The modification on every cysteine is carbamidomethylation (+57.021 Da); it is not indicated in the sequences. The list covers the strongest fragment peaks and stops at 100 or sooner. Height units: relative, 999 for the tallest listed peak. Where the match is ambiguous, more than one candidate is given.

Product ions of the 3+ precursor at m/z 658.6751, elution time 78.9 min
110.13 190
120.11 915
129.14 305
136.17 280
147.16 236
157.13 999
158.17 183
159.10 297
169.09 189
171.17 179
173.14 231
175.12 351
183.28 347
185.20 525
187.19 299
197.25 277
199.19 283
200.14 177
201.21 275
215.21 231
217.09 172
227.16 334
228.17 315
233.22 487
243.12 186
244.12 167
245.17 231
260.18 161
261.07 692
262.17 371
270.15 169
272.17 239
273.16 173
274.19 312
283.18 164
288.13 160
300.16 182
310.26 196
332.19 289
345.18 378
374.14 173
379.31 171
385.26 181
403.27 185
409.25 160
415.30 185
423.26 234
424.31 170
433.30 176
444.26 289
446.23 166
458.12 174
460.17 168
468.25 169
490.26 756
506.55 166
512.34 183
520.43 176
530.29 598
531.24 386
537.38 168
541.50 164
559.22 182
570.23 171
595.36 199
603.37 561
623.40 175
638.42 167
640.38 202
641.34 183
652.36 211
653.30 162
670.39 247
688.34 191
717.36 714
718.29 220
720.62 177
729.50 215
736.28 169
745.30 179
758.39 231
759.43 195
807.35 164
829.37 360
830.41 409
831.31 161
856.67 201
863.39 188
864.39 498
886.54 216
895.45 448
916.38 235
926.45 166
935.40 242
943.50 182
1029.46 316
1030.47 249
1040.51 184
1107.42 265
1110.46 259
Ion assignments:
157.13,a2 or y1-H2O
120.11,imm. F
490.26,y4
717.36,y6
603.37,y5
185.20,b2
864.39,y7
895.45,y16 2+
175.12,y1
274.19,y2
332.19,b3
1110.46,b11
935.40,y8
718.29,y6 iso1
110.13,imm. H
403.27,y3
385.26,y3-H2O
520.43,b10 2+
Best hit: AIM[Oxidation]IAHTLGN[Deamidated]AFNLSEVR
Match probability: 0.95
Next best: none
Modified residues: oxidation on M3 and deamidation on N10; Molecular formula: C86H140N24O27S; Calculated monoisotopic mass: 1973.0040 Da; Explained intensity: 29%

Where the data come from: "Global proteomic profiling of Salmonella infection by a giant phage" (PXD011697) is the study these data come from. The biological material was derived from Salmonella phage SPN3US. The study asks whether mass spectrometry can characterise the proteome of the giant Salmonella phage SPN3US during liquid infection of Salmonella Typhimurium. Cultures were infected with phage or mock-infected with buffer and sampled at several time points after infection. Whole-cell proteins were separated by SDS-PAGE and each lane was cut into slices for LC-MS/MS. Conditions of this sample: material: cells; medium: M9CA medium with glucose. Enzyme: trypsin. Note that the instrument was Orbitrap Fusion Lumos. MS2 resolution: low (0.5 m/z tolerance).